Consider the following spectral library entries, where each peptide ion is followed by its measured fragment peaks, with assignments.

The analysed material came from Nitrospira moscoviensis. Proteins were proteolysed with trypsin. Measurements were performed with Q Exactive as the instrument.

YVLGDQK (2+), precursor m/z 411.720
70.065 : 27
70.069 : 2
72.026 : 15
72.031 : 4
72.081 : 35 "Imm-V"
74.060 : 5
84.045 : 5 "Imm-Q-NH3"
84.081 : 16 "Imm-K-NH3"
86.096 : 48 "Imm-L/I"
101.071 : 7 "Imm-Q"
102.055 : 3
110.071 : 8
112.087 : 8
119.049 : 2
120.081 : 4
123.080 : 2
127.086 : 16
129.102 : 20 "y1-H2O"
130.086 : 8 "y1-NH3"
136.075 : 100 "Imm-Y"
143.118 : 5 "LG-CO internal"
147.112 : 12 "y1"
166.113 : 29
171.112 : 3 "LG internal"
173.128 : 8
175.089 : 7
175.118 : 19
181.096 : 6
190.122 : 4
202.097 : 5
208.071 : 7
209.091 : 7
211.092 : 3
230.092 : 4
232.111 : 5
235.119 : 3
235.142 : 55 "a2"
237.132 : 3
239.148 : 4
240.134 : 4
244.092 : 2 "DQ internal"
257.159 : 12 "y2-H2O"
258.142 : 16 "y2-NH3"
263.138 : 8 "b2"
275.170 : 12 "y2"
275.203 : 3
286.138 : 4 "LGD internal"
301.052 : 3
303.165 : 5
310.844 : 6
320.829 : 9
331.217 : 3
338.838 : 10
355.160 : 3
384.185 : 4
390.195 : 4 "y3"
401.212 : 3
429.215 : 4
447.218 : 9 "y4"
560.301 : 21 "y5"
563.277 : 2
621.293 : 5
659.365 : 3 "y6"
836.284 : 3
How sure: 99%

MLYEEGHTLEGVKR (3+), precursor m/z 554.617
119.050 : 4
120.081 : 14
123.080 : 6
129.103 : 33
130.086 : 4
132.102 : 5
136.076 : 100 "Imm-Y"
143.118 : 13
147.113 : 7
158.093 : 4 "y1-NH3"
169.134 : 5
171.113 : 5
172.116 : 33
175.120 : 30 "y1"
185.165 : 4
187.071 : 3 "EG internal"
187.145 : 9
193.098 : 6
195.088 : 5 "GH internal"
200.139 : 7
207.113 : 7
212.103 : 9
217.137 : 74 "a2"
219.113 : 4
219.133 : 3
232.141 : 6
237.125 : 4
245.134 : 11 "b2"
249.160 : 11 "LY-CO internal"
265.119 : 14 "YE-CO internal"
266.024 : 3
267.117 : 5
277.157 : 4 "LY internal"
283.146 : 6
293.113 : 9 "YE internal"
295.167 : 6
296.135 : 4 "GHT internal"
303.216 : 4 "y2"
341.149 : 3
400.190 : 4
407.170 : 6
459.304 : 12 "y4"
461.267 : 5 "y8-H2O(2+)"
498.783 : 4 "y9(2+)"
573.336 : 7
588.269 : 10
588.357 : 10 "y5"
618.822 : 4 "y11-H2O(2+)"
625.348 : 3
627.829 : 5 "y11(2+)"
668.385 : 5
701.433 : 14 "y6"
709.356 : 8 "y12(2+)"
766.410 : 3
785.439 : 7 "y7-NH3"
795.415 : 7
799.370 : 9
802.479 : 22 "y7"
813.424 : 7
939.542 : 3 "y8"
948.497 : 4
996.569 : 6 "y9"
1125.599 : 5 "y10"
1254.654 : 3 "y11"
How sure: 99%